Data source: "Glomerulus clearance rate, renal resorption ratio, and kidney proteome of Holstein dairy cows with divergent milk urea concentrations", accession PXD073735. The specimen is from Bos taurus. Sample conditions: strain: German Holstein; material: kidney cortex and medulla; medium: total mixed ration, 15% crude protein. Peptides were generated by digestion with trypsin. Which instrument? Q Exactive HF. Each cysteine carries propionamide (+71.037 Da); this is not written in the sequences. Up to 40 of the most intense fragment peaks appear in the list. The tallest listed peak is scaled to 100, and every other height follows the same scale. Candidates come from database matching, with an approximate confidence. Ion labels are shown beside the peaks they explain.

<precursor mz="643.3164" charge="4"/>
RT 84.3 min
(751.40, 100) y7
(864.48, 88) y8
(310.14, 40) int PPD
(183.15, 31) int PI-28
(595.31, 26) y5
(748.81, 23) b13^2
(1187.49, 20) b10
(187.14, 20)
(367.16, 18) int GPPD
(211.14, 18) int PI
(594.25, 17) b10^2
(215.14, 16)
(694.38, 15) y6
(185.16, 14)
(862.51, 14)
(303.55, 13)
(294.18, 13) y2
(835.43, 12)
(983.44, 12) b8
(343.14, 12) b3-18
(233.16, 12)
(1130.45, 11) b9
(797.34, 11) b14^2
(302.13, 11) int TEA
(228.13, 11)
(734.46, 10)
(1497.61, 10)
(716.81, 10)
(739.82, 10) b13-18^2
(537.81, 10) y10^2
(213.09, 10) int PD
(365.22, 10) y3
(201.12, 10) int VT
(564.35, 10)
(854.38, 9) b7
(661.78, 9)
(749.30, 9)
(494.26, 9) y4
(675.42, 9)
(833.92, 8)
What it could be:
  SSWWAHVEM(ox)GPPDPILGVTEAFK, very high
Formula: C119H172N28O34S | Precursor mass error: +2.1 ppm | Bonds covered: 13 of 22 | Measured neutral mass: 2569.236 Da | Residues whose order the peaks leave open: S1-V7, P11-D13, F22-K23